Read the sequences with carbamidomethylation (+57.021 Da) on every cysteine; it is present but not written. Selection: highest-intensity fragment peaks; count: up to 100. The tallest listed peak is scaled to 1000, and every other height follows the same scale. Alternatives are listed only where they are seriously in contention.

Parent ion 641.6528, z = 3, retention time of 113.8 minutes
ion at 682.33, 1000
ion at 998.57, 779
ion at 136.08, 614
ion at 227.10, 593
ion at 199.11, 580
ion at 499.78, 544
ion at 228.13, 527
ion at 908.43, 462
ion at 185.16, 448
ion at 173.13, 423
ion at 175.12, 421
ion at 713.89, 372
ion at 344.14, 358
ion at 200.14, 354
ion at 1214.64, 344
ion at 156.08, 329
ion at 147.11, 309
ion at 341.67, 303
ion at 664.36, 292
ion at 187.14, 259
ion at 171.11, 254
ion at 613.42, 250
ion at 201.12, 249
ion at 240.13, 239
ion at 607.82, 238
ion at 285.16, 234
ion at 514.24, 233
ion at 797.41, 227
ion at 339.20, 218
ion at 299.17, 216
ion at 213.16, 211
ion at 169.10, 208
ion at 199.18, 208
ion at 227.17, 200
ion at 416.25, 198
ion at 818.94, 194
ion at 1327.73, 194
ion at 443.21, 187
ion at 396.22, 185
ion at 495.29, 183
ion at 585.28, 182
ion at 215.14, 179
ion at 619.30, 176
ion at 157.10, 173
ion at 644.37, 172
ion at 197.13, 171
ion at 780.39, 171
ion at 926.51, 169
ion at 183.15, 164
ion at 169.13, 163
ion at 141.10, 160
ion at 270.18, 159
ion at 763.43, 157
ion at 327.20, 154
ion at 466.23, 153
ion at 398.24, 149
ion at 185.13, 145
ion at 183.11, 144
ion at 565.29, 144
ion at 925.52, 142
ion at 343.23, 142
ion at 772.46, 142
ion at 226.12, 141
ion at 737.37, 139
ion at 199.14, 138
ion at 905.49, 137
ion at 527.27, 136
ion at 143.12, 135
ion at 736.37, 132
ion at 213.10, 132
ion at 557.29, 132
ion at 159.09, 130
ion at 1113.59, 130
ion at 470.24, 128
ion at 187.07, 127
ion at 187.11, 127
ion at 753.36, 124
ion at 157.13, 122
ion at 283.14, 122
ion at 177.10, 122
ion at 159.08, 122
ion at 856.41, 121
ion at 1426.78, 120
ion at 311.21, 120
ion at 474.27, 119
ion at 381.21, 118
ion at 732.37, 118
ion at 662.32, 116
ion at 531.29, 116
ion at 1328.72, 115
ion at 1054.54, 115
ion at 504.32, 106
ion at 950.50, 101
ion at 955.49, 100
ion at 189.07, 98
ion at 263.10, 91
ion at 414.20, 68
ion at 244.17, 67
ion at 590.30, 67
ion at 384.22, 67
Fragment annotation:
y7+: 682.33
b2+: 228.13
y9+: 908.43
y3+: 344.14
a2+: 200.14
y1+: 156.08
y7++: 341.67
internal-PAA: 240.13
y5+: 514.24
b8+: 797.41
internal-PAAV: 339.20
b3+: 299.17
y4+: 443.21
y6+: 585.28
b8-NH3+: 780.39
internal-PEPAA: 466.23
internal-PEPAAV: 565.29
y2+: 213.10
internal-PAAVM: 470.24
internal-ALND: 414.20
First choice: VQALNDVGFAPEPAAVMGH
Probability correct: 0.99
Modifications: none | Molecular formula: C85H131N23O26S | Bonds covered: 11 of 18 | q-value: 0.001 | Protein: Neuronal cell adhesion molecule (Nrcam, Q810U4) | Location: 815-833 | Organism: Mus musculus | Precursor neutral mass: 1921.937 Da | Order not fixed by the main ion series: V1-Q2, L4-G8, F9-A10, P11-E12

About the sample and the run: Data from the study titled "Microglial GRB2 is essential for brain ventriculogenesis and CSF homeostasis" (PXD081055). Organism of origin: Mus musculus. Conditions of this sample: material: whole brain; genotype: wild type (Grb2 fl/fl control). The peptides result from digestion with trypsin. Acquisition details: instrument Q Exactive Plus, fragmentation HCD.